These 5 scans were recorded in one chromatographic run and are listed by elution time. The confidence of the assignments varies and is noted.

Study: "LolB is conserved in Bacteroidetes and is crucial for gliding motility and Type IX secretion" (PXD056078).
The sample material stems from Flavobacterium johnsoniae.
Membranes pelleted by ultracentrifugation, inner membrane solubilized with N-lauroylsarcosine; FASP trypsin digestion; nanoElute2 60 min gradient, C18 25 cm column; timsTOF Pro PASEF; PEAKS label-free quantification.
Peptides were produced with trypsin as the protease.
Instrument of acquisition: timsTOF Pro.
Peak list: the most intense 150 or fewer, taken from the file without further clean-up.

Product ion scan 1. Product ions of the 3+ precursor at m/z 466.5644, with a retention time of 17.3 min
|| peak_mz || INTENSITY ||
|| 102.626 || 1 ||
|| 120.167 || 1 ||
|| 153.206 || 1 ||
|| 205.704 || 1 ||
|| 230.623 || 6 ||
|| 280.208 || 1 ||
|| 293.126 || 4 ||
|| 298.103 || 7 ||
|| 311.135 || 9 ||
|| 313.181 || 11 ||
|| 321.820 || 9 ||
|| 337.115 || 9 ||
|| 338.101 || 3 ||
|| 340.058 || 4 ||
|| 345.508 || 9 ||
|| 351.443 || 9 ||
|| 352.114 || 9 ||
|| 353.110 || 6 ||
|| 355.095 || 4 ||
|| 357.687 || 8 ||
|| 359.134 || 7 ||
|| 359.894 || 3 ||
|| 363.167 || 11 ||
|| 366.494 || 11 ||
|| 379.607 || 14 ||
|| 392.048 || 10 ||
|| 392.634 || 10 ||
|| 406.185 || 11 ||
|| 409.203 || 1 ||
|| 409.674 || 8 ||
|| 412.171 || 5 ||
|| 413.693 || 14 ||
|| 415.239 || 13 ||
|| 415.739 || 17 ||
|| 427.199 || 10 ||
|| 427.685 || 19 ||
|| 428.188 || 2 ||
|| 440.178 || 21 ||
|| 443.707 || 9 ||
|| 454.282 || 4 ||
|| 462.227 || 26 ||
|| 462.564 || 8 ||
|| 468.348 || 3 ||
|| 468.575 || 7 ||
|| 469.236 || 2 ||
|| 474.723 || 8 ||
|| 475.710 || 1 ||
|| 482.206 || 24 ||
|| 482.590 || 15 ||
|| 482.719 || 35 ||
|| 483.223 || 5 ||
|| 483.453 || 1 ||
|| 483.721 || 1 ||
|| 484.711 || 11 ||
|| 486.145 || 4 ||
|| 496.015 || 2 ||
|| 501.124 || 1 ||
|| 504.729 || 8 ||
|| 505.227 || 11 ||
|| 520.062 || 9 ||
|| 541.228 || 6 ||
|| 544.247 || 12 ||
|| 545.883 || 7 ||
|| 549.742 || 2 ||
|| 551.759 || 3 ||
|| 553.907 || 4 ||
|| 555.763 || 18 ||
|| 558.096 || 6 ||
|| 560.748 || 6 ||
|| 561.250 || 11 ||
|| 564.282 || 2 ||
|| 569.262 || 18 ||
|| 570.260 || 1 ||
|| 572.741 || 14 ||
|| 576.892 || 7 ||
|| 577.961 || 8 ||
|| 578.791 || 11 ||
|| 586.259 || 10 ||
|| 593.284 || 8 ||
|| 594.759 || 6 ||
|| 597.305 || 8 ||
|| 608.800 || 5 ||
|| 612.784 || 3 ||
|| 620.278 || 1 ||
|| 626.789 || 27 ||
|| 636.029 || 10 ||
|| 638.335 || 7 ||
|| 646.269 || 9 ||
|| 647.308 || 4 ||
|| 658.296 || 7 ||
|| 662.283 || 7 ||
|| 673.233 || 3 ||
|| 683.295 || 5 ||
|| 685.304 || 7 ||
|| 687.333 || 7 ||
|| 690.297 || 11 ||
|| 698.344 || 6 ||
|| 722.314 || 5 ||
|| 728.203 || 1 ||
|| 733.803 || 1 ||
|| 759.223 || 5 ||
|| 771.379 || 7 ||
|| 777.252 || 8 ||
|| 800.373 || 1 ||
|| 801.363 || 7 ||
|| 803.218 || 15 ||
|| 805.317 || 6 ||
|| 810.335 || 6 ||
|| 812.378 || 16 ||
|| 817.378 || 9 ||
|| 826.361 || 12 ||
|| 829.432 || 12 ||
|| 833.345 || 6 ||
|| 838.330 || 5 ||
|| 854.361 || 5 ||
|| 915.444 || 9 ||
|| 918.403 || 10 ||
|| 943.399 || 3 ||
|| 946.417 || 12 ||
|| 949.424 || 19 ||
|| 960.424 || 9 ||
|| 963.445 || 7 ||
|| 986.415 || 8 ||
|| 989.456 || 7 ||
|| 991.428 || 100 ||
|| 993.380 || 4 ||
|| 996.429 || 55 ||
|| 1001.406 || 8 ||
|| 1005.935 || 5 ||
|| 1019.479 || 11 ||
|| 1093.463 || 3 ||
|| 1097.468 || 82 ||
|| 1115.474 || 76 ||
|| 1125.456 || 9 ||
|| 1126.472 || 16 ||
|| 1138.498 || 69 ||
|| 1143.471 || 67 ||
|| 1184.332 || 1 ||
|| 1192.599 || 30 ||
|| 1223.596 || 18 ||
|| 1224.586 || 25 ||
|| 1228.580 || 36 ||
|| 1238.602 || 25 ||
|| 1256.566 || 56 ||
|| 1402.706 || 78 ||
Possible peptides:
1. QAEEE[Dehydrated]REHFLK [0.30]
2. QAE[Dehydrated]EEREHFLK [0.25]
3. QAEE[Dehydrated]EREHFLK [0.20]
4. anything else [0.25]
Fragment ions, assuming the first: 311.135 b3-H2O+; 363.167 b6++; 415.239 y6++; 427.685 b7++; 428.188 b7++ M+1; 440.178 b4-H2O+; 560.748 b9-H2O++; 854.361 b7+; 991.428 b8+; 1138.498 b9+

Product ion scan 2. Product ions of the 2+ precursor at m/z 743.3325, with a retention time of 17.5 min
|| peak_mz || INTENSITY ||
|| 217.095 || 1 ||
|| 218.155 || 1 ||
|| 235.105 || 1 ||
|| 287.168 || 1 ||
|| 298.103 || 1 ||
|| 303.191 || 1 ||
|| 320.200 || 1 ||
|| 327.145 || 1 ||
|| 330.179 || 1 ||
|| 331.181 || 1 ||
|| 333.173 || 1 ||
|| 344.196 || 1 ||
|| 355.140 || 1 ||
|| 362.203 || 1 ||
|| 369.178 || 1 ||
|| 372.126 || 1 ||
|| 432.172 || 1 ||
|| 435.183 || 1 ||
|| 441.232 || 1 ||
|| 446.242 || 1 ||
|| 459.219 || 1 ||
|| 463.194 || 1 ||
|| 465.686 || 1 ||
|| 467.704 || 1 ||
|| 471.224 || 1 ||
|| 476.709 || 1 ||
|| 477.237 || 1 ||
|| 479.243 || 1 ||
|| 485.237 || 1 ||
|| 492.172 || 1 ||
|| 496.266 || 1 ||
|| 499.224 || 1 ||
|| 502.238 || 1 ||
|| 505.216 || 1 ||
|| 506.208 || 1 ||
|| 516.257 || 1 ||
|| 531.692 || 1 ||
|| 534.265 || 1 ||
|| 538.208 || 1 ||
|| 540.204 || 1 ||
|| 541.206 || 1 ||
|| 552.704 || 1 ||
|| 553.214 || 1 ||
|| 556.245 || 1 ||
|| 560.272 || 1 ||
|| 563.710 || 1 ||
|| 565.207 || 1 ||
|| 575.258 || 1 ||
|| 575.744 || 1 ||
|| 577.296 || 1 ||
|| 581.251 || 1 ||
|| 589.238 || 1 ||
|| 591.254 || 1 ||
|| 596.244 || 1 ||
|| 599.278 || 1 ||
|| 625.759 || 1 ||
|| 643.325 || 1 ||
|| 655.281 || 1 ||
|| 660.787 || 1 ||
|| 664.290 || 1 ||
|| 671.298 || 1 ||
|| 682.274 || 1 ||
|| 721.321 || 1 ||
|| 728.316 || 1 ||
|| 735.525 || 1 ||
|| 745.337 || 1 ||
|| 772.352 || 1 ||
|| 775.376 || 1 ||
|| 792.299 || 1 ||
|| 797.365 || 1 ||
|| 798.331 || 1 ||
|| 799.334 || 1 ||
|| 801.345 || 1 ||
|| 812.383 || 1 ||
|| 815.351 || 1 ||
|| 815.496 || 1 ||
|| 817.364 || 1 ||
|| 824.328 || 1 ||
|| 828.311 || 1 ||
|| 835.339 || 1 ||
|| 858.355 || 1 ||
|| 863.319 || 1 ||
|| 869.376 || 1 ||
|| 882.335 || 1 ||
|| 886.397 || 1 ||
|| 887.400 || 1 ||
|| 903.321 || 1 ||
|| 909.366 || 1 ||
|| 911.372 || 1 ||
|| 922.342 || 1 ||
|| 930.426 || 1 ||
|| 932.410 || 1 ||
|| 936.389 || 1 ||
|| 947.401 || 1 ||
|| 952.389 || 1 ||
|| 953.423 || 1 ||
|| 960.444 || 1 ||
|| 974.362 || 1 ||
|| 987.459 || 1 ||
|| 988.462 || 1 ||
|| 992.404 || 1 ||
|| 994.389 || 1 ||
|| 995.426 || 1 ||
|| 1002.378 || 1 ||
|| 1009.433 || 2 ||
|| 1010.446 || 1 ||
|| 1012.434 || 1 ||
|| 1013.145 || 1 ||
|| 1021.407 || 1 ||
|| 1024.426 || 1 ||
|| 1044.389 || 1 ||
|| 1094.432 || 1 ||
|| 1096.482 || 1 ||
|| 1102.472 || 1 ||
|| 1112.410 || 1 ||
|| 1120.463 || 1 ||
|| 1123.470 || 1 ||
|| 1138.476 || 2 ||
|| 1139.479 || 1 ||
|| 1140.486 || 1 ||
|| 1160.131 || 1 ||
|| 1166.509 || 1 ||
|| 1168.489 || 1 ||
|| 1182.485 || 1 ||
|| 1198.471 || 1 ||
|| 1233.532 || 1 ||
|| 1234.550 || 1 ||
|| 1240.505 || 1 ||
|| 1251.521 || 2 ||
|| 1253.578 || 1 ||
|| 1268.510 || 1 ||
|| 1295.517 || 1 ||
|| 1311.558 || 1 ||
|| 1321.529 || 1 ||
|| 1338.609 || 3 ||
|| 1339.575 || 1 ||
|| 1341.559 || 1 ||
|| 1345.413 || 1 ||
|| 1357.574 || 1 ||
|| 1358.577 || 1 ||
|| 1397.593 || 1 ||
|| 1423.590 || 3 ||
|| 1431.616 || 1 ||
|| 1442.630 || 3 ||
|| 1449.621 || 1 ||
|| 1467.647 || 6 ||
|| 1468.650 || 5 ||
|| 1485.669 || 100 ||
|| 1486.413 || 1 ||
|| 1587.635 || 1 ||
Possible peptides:
1. FSIEGHTDNTGSAK plus a sodium ion in place of a proton (+21.982 Da), site not determined [0.40]
2. anything else [0.60]
Fragment ions: 217.095 b2-H2O+; 235.105 b2+; 287.168 y3-H2O+; 320.200 a3+; 330.179 b3-H2O+; 344.196 y4-H2O+; 362.203 y4+; 459.219 b4-H2O+; 467.704 y9-H2O++; 476.709 y9++; 477.237 b4+; 505.216 y10++; 534.265 b5+; 560.272 y6-NH3+; 577.296 y6+; 591.254 b11++; 625.759 b12-H2O++; 660.787 y13-H2O++; 772.352 b7+; 798.331 y8-NH3+; 799.334 y8-NH3+ M+1; 815.351 y8+; 909.366 b8+; 992.404 y10-NH3+; 1009.433 y10+; 1120.463 y11-H2O+; 1138.476 y11+; 1139.479 y11+ M+1; 1233.532 y12-H2O+; 1268.510 b12+; 1311.558 a13+; 1321.529 b13-H2O+; 1338.609 y13+; 1339.575 b13+

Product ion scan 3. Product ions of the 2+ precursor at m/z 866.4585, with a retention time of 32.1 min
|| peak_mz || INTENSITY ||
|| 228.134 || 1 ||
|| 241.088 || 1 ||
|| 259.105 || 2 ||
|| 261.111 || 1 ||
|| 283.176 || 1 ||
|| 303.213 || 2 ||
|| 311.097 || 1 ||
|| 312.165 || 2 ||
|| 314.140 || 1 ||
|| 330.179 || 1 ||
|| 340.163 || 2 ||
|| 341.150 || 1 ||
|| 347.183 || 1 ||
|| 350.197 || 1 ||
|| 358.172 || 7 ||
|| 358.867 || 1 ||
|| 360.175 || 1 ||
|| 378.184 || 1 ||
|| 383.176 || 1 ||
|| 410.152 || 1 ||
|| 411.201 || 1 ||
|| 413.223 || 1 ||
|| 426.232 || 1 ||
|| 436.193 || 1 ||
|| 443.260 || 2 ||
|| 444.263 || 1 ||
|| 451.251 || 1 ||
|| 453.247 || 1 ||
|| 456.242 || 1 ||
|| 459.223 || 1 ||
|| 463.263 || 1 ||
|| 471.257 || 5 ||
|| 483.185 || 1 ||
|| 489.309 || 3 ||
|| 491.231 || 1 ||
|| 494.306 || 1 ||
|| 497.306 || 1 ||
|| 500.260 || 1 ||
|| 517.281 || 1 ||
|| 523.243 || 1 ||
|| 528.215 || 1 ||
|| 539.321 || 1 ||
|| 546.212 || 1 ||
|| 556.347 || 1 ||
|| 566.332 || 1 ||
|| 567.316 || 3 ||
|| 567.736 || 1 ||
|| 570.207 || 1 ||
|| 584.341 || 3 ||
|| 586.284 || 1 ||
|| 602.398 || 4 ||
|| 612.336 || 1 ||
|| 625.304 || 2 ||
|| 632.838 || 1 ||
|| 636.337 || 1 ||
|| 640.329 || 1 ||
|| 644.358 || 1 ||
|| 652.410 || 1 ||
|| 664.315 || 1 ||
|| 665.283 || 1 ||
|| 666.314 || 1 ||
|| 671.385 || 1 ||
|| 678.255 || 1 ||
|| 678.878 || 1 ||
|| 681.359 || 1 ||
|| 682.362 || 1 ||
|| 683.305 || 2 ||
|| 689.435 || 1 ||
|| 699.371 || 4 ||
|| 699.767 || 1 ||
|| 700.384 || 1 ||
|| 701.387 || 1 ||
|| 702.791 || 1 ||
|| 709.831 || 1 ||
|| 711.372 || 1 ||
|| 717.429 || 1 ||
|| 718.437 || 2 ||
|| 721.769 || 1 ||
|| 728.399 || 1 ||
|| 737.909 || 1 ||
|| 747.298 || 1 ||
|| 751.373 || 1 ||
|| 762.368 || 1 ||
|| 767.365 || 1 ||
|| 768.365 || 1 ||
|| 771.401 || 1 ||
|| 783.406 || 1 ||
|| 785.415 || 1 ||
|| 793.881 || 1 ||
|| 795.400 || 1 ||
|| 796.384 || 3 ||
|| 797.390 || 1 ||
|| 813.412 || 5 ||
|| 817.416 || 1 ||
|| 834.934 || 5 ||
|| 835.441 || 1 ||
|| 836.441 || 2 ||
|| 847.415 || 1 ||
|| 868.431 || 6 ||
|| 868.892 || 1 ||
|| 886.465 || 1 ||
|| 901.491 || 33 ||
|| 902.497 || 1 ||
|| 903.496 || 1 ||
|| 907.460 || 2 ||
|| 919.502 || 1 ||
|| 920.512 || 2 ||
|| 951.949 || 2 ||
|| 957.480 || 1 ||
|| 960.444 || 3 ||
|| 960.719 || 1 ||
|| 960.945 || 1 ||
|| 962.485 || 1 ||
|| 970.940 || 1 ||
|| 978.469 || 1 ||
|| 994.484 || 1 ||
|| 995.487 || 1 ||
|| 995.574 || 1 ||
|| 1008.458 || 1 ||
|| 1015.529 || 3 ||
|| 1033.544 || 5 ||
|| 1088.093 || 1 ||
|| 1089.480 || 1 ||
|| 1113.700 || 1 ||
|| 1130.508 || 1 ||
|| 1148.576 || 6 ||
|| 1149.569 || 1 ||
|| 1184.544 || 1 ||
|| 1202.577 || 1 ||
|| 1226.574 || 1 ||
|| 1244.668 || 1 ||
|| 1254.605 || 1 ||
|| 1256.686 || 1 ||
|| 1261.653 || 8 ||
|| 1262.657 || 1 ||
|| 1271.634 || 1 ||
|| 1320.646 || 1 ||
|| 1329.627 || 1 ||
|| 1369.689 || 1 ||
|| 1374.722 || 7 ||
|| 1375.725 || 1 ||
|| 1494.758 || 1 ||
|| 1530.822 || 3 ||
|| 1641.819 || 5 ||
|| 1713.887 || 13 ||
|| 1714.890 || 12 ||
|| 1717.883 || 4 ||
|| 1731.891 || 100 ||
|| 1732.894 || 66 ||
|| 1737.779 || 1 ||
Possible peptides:
1. SNGVILDNW[Oxidation]DLSVKR [0.75]
2. anything else [0.25]
Fragment ions: 259.105 b3+; 303.213 y2+; 330.179 a4+; 340.163 b4-H2O+; 341.150 b4-NH3+; 358.172 b4+; 443.260 a5+; 451.251 y7-H2O++; 453.247 b5-H2O+; 456.242 internal ILDN; 471.257 b5+; 489.309 y4+; 517.281 y8++; 556.347 a6+; 566.332 b6-H2O+; 567.316 b6-NH3+; 584.341 b6+; 602.398 y5+; 678.878 y11-H2O++; 681.359 b7-H2O+; 699.371 b7+; 717.429 y6+; 728.399 y12-H2O++; 785.415 a8+; 795.400 b8-H2O+; 796.384 b8-NH3+; 797.390 b8-NH3+ M+1; 813.412 b8+; 901.491 y7-H2O+; 902.497 y7-H2O+ M+1; 919.502 y7+; 1015.529 y8-H2O+; 1033.544 y8+; 1130.508 b10+; 1148.576 y9+; 1226.574 b11-NH3+; 1261.653 y10+; 1262.657 y10+ M+1; 1374.722 y11+; 1375.725 y11+ M+1; 1530.822 y13+

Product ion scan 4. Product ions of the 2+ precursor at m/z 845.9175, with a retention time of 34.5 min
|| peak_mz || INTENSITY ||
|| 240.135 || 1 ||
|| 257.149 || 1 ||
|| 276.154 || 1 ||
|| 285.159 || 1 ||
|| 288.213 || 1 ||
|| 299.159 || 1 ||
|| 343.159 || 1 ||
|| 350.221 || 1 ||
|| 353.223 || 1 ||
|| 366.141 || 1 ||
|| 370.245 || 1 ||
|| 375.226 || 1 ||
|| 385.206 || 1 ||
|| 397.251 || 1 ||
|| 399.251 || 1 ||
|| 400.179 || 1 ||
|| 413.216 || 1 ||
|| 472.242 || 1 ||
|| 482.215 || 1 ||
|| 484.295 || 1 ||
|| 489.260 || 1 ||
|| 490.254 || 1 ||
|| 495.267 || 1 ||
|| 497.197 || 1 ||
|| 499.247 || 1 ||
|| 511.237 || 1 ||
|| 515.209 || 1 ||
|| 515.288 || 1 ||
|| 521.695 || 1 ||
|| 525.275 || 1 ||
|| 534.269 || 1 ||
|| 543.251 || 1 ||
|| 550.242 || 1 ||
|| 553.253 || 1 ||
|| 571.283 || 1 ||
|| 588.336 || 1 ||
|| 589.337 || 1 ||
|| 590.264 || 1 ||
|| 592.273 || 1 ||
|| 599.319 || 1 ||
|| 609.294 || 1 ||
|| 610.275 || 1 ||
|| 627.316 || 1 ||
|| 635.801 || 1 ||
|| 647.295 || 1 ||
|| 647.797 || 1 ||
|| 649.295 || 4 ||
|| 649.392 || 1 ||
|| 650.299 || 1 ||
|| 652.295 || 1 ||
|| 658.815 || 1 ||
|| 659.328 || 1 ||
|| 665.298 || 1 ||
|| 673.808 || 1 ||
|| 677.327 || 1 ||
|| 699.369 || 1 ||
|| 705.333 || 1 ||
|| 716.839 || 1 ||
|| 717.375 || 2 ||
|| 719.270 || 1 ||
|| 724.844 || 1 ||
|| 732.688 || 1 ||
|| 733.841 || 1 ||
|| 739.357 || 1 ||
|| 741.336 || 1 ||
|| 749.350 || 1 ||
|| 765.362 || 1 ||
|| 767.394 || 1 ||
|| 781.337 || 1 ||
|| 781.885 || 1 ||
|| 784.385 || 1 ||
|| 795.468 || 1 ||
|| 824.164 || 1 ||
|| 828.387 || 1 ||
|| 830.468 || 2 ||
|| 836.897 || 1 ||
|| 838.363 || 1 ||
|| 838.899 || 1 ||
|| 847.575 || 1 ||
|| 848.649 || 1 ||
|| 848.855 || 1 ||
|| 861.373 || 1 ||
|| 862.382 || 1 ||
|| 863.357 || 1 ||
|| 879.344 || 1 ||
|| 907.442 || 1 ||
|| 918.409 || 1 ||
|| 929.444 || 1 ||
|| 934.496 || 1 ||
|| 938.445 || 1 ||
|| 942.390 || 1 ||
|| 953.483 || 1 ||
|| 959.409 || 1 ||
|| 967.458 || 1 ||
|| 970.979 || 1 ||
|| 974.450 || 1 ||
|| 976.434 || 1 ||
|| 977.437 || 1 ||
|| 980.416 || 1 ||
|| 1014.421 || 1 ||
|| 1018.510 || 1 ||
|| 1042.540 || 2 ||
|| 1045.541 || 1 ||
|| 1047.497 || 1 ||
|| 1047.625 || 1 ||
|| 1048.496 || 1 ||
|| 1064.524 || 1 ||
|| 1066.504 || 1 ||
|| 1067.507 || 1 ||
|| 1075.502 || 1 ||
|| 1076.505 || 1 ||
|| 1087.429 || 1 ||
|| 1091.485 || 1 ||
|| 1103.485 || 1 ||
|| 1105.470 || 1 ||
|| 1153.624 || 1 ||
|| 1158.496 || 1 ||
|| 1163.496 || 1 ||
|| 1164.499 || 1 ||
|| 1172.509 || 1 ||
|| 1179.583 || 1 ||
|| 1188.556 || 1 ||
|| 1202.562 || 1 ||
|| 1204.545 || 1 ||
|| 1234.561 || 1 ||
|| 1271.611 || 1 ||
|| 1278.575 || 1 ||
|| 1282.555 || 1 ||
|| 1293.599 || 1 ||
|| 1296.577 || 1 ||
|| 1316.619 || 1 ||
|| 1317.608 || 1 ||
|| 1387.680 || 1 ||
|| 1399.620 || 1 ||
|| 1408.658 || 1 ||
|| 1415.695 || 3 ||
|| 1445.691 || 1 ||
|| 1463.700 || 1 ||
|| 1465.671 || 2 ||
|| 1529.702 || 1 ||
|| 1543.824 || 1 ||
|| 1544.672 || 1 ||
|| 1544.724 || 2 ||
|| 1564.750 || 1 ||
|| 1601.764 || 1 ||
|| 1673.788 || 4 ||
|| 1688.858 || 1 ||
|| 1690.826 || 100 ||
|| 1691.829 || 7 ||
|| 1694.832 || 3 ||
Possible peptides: no peptide assigned

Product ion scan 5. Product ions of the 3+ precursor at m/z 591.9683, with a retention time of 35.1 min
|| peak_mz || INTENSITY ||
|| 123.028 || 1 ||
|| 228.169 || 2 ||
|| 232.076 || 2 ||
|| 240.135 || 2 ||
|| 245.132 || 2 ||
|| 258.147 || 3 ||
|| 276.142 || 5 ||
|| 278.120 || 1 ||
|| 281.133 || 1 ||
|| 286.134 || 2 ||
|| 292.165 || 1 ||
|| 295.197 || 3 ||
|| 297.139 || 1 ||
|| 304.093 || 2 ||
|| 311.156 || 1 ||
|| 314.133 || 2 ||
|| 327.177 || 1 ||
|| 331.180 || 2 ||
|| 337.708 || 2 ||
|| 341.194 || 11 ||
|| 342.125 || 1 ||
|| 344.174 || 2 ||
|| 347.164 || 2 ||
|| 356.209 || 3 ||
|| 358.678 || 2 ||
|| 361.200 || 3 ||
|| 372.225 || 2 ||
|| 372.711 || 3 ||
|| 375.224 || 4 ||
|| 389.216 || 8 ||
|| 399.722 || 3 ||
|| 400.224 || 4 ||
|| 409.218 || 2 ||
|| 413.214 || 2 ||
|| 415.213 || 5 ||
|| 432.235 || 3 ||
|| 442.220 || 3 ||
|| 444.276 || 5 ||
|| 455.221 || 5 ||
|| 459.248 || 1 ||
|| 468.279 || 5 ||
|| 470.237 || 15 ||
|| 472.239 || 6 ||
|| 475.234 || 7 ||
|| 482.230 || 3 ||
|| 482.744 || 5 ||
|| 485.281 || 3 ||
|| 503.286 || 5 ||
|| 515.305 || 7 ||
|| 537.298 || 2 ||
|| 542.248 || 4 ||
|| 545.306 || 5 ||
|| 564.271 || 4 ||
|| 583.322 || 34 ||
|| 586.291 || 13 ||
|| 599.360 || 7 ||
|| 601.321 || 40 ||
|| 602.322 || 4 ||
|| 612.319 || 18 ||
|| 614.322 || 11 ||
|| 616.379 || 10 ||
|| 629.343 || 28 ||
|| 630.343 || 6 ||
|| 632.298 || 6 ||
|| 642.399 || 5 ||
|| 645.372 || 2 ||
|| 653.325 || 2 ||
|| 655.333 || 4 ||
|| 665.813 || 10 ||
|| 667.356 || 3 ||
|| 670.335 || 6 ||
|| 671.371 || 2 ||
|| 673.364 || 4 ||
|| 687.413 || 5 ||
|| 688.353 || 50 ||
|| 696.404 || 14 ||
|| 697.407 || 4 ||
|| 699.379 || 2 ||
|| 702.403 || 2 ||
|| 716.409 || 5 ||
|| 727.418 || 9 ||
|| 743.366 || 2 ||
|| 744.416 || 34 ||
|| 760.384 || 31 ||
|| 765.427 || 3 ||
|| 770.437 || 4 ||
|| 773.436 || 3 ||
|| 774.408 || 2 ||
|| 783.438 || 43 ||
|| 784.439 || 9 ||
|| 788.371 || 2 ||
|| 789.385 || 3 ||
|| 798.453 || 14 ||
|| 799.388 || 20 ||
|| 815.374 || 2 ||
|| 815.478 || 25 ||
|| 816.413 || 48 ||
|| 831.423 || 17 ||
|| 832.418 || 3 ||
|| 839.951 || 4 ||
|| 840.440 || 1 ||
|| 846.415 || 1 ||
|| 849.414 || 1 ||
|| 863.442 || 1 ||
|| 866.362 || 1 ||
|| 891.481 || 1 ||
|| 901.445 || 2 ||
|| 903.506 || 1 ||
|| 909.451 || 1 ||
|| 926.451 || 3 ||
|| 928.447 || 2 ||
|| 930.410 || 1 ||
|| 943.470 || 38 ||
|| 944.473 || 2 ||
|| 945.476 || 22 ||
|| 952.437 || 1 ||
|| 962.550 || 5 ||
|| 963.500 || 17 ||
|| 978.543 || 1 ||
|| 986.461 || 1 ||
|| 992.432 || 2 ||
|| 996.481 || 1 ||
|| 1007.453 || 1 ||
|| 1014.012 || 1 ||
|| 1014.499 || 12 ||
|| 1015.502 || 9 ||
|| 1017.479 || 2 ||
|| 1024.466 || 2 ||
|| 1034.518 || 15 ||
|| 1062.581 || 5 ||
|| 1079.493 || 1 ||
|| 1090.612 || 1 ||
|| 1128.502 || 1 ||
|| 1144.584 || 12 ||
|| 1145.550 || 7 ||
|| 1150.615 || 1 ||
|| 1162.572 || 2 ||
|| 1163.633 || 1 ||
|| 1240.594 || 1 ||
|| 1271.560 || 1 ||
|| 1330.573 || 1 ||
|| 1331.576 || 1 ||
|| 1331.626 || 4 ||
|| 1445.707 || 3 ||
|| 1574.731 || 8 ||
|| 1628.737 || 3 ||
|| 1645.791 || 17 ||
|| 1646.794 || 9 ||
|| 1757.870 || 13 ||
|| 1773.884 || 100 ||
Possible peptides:
1. KAMLANMAC[Carbamidomethyl]SLIEH[Carbamidomethyl]K [0.70]
2. KAMLANMAC[Carbamidomethyl]SLIEHK[Carbamidomethyl] [0.05]
3. anything else [0.25]
Fragment ions, assuming the first: 292.165 y4++; 331.180 b3+; 341.194 y2+; 470.237 y3+; 472.239 y7++; 515.305 b5+; 564.271 y9-H2O++; 583.322 y4+; 586.291 precursor-NH3+++; 612.319 b6-NH3+; 629.343 b6+; 630.343 b6+ M+1; 665.813 y11++; 696.404 y5+; 697.407 y5+ M+1; 743.366 b7-NH3+; 760.384 b7+; 765.427 y6-H2O+; 783.438 y6+; 784.439 y6+ M+1; 831.423 b8+; 926.451 y7-NH3+; 943.470 y7+; 944.473 y7+ M+1; 1014.499 y8+; 1015.502 y8+ M+1; 1145.550 y9+; 1645.791 y14+; 1646.794 y14+ M+1; 1773.884 precursor+